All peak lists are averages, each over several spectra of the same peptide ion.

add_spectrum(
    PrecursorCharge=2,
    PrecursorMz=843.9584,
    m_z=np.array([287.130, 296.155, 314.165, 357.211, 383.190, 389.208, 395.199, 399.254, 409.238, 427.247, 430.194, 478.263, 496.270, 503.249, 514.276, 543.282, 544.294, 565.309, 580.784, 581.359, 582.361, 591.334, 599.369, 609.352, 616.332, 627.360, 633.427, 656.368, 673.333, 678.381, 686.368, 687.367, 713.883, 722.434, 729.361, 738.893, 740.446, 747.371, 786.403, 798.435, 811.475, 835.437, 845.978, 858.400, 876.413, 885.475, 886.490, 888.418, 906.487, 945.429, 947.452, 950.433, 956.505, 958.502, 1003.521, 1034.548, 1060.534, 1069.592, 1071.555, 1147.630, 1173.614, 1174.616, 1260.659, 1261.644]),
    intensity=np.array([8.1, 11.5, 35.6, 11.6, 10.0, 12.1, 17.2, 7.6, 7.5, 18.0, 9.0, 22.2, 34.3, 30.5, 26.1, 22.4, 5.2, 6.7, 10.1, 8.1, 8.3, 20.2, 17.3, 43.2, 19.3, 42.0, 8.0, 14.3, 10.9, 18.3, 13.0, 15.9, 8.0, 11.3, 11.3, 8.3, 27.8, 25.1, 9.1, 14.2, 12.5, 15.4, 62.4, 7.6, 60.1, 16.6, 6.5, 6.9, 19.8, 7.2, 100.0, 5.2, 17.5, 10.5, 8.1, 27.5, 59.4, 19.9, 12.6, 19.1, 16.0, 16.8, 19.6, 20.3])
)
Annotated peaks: 296.155 b3-H2O; 314.165 b3; 389.208 y3; 399.254 a4; 409.238 b4-H2O; 427.247 b4; 430.194 y7-NH3++; 496.270 b5-H2O; 503.249 y4; 514.276 b5; 599.369 a6; 609.352 b6-H2O; 616.332 y5; 627.360 b6; 687.367 y12++; 713.883 y13-H2O++; 722.434 b7-H2O; 740.446 b7; 747.371 y6; 811.475 b8; 835.437 p-NH3++; 858.400 y7-H2O; 876.413 y7; 947.452 y8; 1060.534 y9; 1071.555 b10; 1173.614 y10; 1174.616 y10 isotope; 1260.659 y11; 1261.644 y11 isotope
Proposed sequence: ELALSLIAEMLNNQK
Confidence: secure
Mods: none | Formula: C73H127N19O24S | Theoretical neutral mass: 1685.9022 Da | Share of listed intensity explained: 61% | Bond coverage: 10 of 14 | Residues the ladder does not order: E1-A3, N13-K15

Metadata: Derived from Zea mays. Fragmentation = CID.